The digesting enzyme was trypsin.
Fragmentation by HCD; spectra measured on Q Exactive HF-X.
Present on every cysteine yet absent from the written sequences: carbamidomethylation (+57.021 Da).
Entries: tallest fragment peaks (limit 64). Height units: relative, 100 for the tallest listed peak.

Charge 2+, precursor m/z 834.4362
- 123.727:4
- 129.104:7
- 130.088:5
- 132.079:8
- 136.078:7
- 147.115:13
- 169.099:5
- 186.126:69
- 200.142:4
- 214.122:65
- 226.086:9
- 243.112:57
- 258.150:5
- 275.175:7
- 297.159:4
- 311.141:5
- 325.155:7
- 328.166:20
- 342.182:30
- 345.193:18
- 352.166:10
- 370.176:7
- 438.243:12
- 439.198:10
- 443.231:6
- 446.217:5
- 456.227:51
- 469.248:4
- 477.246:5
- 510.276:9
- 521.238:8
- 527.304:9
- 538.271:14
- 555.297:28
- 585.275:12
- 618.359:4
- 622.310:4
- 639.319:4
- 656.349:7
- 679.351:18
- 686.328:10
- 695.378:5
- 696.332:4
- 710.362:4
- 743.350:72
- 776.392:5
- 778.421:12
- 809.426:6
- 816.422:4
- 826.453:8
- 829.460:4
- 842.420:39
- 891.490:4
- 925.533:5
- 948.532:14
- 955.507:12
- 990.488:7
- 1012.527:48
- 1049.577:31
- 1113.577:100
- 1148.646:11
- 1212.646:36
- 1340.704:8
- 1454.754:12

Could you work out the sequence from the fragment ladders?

Since the precursor at m/z 834.4362 has charge 2+, its neutral mass is 1666.858 Da.

With water plus a proton (19.018) as the starting point, the y ladder from the C-terminus reads:
y1 147.115: +128.097 = K
y2 275.175: +128.060 = Q
y3 438.243: +163.068 = Y
y4 585.275: +147.032 = M(+15.99)
y5 686.328: +101.053 = T
y6 743.350: +57.022 = G
y7 842.420: +99.070 = V
y8 955.507: +113.087 = L/I
y9 1012.527: +57.020 = G
y10 1113.577: +101.050 = T
y11 1212.646: +99.069 = V
y12 1340.704: +128.058 = Q
y13 1454.754: +114.050 = N
What is left from the last y ion to MH+: 213.11 = perhaps G + R, or N + V (order unknown)

b series read N-terminus first; origin at a proton (1.007):
b2 214.122: +213.115 = perhaps G + R, or N + V (order unknown)
b3 328.166: +114.044 = N
b4 456.227: +128.061 = Q
b5 555.297: +99.070 = V
b6 656.349: +101.052 = T
b8 826.453: +170.104 = perhaps A + V, or G + L/I (order unknown)

Partial sequence: [gap 213.115]NQVTGLVGTM[Oxidation]YQK. Each L may be isoleucine.

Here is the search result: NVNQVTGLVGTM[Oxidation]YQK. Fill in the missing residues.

The gap of 213.115 is NV, calculated 213.111.
Whole peptide: calculated 1666.835 Da, measured 1666.858.

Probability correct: 99%
Fragment ions: 147.115: y1, 275.175: y2, 438.243: y3, 585.275: y4, 686.328: y5, 743.350: y6, 842.420: y7, 955.507: y8, 1012.527: y9, 1113.577: y10, 1212.646: y11, 1340.704: y12, 1454.754: y13, 214.122: b2, 328.166: b3, 456.227: b4, 555.297: b5, 656.349: b6, 826.453: b8, 129.104: y1-18, 130.088: y1-17, 258.150: y2-17, 679.351: y6-64, 778.421: y7-64, 469.248: y8-18^2+, 948.532: y9-64, 1049.577: y10-64, 1148.646: y11-64, 311.141: b3-17, 439.198: b4-17, 538.271: b5-17, 639.319: b6-17, 809.426: b8-17, 186.126: a2, 527.304: a5, 243.112: internal NQ, 342.182: internal VNQ, 443.231: internal NQVT, 136.078: imm. Y